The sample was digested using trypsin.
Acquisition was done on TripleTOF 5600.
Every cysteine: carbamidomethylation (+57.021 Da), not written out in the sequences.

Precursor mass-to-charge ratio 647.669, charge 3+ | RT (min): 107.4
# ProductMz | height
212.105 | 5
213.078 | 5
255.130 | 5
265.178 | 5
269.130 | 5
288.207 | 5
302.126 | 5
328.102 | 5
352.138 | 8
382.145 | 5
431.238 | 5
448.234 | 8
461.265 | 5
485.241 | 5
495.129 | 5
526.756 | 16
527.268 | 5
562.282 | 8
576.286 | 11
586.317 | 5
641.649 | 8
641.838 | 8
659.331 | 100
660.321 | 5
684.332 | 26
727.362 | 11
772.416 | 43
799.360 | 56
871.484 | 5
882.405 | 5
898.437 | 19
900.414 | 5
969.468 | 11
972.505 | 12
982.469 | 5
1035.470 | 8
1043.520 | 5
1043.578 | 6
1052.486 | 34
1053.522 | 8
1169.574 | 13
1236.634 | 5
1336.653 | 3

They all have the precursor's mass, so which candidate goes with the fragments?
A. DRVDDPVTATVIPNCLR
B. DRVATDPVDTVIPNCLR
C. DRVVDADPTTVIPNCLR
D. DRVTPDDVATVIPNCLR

Answer: D, DRVTPDDVATVIPNCLR.

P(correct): 99%
Assigned peaks: {"internal-PN": 212.105, "y2": 288.207, "y3": 448.234, "b9 2+": 485.241, "b10-H2O 2+": 526.756, "y4": 562.282, "b11-H2O 2+": 576.286, "b12 2+": 641.838, "y5": 659.331, "b6": 684.332, "y6": 772.416, "b7": 799.360, "y7": 871.484, "b8": 898.437, "b9": 969.468, "y9": 1043.578, "b11": 1169.574}